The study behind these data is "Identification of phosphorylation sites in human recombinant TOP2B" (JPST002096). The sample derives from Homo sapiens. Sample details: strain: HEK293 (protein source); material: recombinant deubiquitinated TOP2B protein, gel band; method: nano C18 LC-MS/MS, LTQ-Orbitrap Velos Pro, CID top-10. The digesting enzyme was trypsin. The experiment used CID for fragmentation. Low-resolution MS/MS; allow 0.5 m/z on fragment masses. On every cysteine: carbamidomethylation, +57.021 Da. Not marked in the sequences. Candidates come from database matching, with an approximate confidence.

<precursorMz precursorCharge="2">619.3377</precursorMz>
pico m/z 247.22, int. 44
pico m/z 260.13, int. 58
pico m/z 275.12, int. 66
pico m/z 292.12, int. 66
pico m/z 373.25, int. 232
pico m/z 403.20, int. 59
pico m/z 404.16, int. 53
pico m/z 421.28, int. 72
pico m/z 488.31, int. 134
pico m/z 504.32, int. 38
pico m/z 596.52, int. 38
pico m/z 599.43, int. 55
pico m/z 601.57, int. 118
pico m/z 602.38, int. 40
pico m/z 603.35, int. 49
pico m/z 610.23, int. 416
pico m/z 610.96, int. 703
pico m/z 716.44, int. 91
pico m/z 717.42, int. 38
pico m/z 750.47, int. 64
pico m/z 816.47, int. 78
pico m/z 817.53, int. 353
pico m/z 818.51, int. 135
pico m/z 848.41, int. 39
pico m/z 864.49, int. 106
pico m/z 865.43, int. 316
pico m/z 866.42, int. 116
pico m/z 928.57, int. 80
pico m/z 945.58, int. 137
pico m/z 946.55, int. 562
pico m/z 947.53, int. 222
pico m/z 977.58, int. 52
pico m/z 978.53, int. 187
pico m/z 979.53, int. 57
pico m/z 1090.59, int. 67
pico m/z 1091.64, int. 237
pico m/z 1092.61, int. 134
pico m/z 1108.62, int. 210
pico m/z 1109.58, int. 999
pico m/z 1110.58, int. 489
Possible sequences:
* KYETVQ[Deamidated]DILK, probability 0.99
Chemical formula: C56H92N12O19
Monoisotopic mass: 1236.6602 Da
Error: +0.5 ppm
Explained intensity: 75%
Neutral mass: 1236.661 Da
Residues whose order the peaks leave open: V5-Q6
Fragment ions: [(260.13, "y2"), (275.12, "b2-NH3"), (292.12, "b2"), (373.25, "y3"), (403.20, "b3-H2O"), (421.28, "b3"), (488.31, "y4"), (504.32, "b4-H2O"), (599.43, "y5-H2O"), (603.35, "b5-H2O"), (610.23, "p-H2O²⁺"), (716.44, "y6"), (717.42, "y6 M+1"), (750.47, "b6"), (817.53, "y7"), (818.51, "y7 M+1"), (848.41, "b7-NH3"), (865.43, "b7"), (866.42, "b7 M+1"), (928.57, "y8-H2O"), (946.55, "y8"), (947.53, "y8 M+1"), (978.53, "b8"), (979.53, "b8 M+1"), (1091.64, "b9"), (1109.58, "y9"), (1110.58, "y9 M+1")]